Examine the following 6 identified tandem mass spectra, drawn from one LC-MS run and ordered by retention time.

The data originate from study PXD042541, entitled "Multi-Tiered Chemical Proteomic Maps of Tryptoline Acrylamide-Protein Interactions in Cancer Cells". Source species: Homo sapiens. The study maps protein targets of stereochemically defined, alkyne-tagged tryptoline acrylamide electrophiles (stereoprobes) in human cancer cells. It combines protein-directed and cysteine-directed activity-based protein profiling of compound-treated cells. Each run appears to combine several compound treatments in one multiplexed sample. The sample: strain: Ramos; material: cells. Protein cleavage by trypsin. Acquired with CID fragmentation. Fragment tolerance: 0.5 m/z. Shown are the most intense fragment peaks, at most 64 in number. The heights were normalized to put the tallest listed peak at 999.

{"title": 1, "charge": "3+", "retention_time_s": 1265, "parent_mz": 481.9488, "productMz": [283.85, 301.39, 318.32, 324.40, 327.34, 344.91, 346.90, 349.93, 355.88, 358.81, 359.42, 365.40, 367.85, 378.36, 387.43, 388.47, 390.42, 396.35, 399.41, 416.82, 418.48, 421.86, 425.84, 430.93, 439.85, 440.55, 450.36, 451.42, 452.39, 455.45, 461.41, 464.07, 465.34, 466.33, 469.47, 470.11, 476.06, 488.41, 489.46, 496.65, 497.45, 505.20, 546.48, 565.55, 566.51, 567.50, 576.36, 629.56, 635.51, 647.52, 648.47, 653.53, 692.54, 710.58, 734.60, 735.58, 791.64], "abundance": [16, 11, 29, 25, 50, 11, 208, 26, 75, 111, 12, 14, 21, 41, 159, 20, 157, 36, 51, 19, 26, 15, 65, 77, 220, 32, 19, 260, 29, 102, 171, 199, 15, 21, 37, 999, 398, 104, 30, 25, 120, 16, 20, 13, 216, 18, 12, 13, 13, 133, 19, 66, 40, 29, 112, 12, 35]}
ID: (tmtpro)-LAGTSGSDK(tmtpro) (firm, 99%)
Elemental formula: C49[13C]14H108N12[15N]4O21 | Error: +1.4 ppm | Share of listed intensity explained: 60% | Protein match: Thymocyte nuclear protein 1 (THYN1, Q9P016) | Location: 8-16 | Organism: Homo sapiens | Precursor neutral mass: 1442.825 Da | Order not fixed by the main ion series: A2-T4
Peak identities:
451.42: y1 +K(tmtpro)
566.51: y2 +D
653.53: y3 +S
327.34: y3^2
710.58: y4 +G
355.88: y4^2
399.41: y5^2 +S
418.48: b1 +(tmtpro)-L
647.52: b4 +AGT
324.40: b4^2
734.60: b5 +S
367.85: b5^2
791.64: b6 +G
396.35: b6^2
439.85: b7^2 +S
497.45: b8^2 +D
692.54: y4-H2O
346.90: y4-H2O^2
358.81: b5-H2O^2
387.43: b6-H2O^2
488.41: b8-H2O^2
390.42: a1
461.41: a2
476.06: prec-H2O^3
452.39: y1 13C
567.50: y2 13C
648.47: b4 13C
735.58: b5 13C

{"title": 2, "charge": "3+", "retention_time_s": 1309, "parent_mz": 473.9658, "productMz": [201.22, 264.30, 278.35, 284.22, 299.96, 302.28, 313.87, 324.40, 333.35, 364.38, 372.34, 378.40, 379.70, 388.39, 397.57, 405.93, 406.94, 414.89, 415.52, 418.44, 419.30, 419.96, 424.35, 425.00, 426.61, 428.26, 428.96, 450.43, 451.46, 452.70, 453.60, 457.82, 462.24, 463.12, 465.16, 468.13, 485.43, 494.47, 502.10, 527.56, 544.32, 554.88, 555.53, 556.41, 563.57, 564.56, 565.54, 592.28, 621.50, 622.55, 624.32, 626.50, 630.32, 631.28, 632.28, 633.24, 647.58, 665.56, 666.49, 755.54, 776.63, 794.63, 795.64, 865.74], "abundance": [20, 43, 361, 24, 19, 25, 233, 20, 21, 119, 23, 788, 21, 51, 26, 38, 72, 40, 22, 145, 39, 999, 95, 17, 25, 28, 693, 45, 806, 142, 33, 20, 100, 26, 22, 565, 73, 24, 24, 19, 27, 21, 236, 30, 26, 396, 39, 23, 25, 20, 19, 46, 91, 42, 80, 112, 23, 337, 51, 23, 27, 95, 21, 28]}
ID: (tmtpro)-IHAETLK(tmtpro) (firm, 99%)
Elemental formula: C52[13C]14H112N12[15N]4O17 | Error: +0.9 ppm | Share of listed intensity explained: 80% | Protein match: Kinesin-like protein KIF15 (KIF15, Q9NS87) | Location: 651-657 | Organism: Homo sapiens | Precursor neutral mass: 1418.876 Da | Order not fixed by the main ion series: none
Peak identities:
451.46: y1 +K(tmtpro)
564.56: y2 +L
665.56: y3 +T
794.63: y4 +E
865.74: y5 +A
502.10: y6^2 +H
418.44: b1 +(tmtpro)-I
555.53: b2 +H
278.35: b2^2
626.50: b3 +A
313.87: b3^2
755.54: b4 +E
378.40: b4^2
428.96: b5^2 +T
485.43: b6^2 +L
647.58: y3-H2O
776.63: y4-H2O
424.35: y5-H2O^2
419.96: b5-H2O^2
468.13: prec-H2O^3
419.30: b1 13C
556.41: b2 13C
565.54: y2 13C
666.49: y3 13C
795.64: y4 13C

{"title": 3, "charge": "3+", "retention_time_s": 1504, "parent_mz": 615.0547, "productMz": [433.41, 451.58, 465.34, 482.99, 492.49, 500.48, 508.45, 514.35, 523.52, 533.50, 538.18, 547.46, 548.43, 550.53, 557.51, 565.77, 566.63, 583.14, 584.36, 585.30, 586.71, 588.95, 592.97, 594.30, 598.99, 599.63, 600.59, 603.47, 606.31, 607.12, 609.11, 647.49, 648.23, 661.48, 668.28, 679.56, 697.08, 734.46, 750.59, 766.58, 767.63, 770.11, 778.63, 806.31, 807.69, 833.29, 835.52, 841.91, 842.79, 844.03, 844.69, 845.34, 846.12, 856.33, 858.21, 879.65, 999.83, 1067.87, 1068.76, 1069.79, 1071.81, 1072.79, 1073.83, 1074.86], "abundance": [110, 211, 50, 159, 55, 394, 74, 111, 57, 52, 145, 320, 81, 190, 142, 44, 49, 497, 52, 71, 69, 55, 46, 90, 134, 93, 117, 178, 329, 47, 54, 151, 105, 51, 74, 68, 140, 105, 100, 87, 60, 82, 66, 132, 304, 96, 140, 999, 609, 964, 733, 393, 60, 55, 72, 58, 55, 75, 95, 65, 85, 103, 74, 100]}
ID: (tmtpro)-AGK(tmtpro)VEAEVK(tmtpro) (firm, 99%)
Elemental formula: C64[13C]21H146N14[15N]6O23 | Error: +1.4 ppm | Share of listed intensity explained: 20% | Protein match: Structural maintenance of chromosomes protein 4 (SMC4, Q9NTJ3) | Location: 877-885 | Organism: Homo sapiens | Precursor neutral mass: 1842.142 Da | Order not fixed by the main ion series: G2-V4
Peak identities:
451.58: y1 +K(tmtpro)
550.53: y2 +V
679.56: y3 +E
750.59: y4 +A
879.65: y5 +E
734.46: y8^2 +GK(tmtpro)V
482.99: b4^2
547.46: b5^2 +E
583.14: b6^2 +A
647.49: b7^2 +E
533.50: y2-NH3
661.48: y3-H2O
697.08: b8^2 or y7-H2O^2

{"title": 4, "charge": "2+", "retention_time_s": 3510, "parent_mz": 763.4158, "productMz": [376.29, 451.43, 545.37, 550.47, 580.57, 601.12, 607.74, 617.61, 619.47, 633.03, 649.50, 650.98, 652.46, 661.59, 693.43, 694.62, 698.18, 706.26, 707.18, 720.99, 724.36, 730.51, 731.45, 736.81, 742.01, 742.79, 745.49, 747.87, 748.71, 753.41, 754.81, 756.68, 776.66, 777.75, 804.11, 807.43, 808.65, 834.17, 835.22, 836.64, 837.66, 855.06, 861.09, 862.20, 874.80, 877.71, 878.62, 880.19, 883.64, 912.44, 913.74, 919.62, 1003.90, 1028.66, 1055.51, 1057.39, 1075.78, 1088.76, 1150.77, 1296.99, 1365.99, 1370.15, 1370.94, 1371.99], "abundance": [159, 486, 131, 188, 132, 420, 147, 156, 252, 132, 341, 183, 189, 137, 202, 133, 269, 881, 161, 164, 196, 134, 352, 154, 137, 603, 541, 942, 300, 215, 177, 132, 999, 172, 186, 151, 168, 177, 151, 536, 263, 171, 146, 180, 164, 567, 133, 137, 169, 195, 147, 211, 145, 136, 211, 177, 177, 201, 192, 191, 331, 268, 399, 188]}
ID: (tmtpro)-AFEEMYK(tmtpro) (good, 90%)
Elemental formula: C58[13C]14H110N10[15N]4O19S | Error: +1.8 ppm | Share of listed intensity explained: 11% | Protein match: Tudor domain-containing protein 7 (TDRD7, Q8NHU6) | Location: 364-370 | Organism: Homo sapiens | Precursor neutral mass: 1524.817 Da | Order not fixed by the main ion series: F2-E3
Peak identities:
451.43: y1 +K(tmtpro)
745.49: y3 +MY
1150.77: y6 +FEE
376.29: b1 +(tmtpro)-A
652.46: b3 +FE
912.44: b5 +EM

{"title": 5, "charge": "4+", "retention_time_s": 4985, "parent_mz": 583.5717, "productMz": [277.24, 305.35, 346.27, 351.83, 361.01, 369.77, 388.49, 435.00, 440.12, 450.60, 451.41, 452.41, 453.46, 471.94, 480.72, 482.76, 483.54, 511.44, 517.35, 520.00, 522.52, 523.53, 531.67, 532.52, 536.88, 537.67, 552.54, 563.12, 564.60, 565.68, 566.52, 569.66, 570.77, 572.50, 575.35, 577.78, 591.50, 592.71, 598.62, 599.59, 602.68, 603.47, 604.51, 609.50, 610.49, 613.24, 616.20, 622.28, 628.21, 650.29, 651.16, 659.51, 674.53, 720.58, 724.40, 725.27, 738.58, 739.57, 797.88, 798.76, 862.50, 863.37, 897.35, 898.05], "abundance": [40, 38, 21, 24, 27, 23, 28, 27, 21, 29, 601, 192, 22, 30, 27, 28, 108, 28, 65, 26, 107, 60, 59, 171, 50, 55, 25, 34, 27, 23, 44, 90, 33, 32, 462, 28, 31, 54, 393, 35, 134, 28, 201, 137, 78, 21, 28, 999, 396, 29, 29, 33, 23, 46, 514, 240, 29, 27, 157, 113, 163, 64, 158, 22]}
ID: (tmtpro)-RGEAQLLMNEFESAK(tmtpro) (firm, 98%)
Elemental formula: C89[13C]14H169N23[15N]4O31S | Error: +1.2 ppm | Share of listed intensity explained: 20% | Protein match: Peptidyl-prolyl cis-trans isomerase FKBP5 (FKBP5, Q13451) | Location: 357-371 | Organism: Homo sapiens | Precursor neutral mass: 2330.258 Da | Order not fixed by the main ion series: R1-M8, N9-F11
Peak identities:
451.41: y1 +K(tmtpro)
522.52: y2 +A
609.50: y3 +S
738.58: y4 +E
602.68: b8^2
797.88: b11^2 +NEF
591.50: y3-H2O
452.41: y1 13C

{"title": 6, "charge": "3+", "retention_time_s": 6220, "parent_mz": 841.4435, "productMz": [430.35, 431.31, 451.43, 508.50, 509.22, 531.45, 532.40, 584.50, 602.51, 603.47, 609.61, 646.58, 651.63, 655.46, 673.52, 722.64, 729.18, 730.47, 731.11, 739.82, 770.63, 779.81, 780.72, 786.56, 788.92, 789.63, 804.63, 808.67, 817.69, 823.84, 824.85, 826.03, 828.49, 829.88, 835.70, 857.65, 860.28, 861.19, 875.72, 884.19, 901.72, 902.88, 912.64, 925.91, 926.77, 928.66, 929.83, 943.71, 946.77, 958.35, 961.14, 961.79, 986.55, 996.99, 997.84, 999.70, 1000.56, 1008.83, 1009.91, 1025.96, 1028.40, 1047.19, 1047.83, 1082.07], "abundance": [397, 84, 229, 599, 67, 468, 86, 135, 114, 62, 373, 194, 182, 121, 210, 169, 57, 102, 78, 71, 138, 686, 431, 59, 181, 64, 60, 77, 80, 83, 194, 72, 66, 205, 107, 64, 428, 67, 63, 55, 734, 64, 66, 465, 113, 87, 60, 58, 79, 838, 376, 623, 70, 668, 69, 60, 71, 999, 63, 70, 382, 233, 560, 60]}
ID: (tmtpro)-TDTSPVLETAGTVAAMAATPSAR (good, 90%)
Elemental formula: C100[13C]7H181N27[15N]2O38S | Error: +2.7 ppm | Share of listed intensity explained: 34% | Protein match: Pseudouridylate synthase TRUB1 (TRUB1, Q8WWH5) | Location: 16-38 | Organism: Homo sapiens | Precursor neutral mass: 2521.309 Da | Order not fixed by the main ion series: T1-V13, P20-R23
Peak identities:
430.35: y4
531.45: y5 +T
673.52: y7 +AA
804.63: y8 +M
875.72: y9 +A
946.77: y10 +A
788.92: b13^2
824.85: b14^2 +A
860.28: b15^2 +A
925.91: b16^2 +M
961.14: b17^2 +A
996.99: b18^2 +A
1047.19: b19^2 +T
584.50: y6-H2O
655.46: y7-H2O
786.56: y8-H2O
928.66: y10-H2O
730.47: b12-H2O^2
602.51: y6 or y13^2
835.70: prec-H2O^3
431.31: y4 13C
532.40: y5 13C
929.83: y10-H2O 13C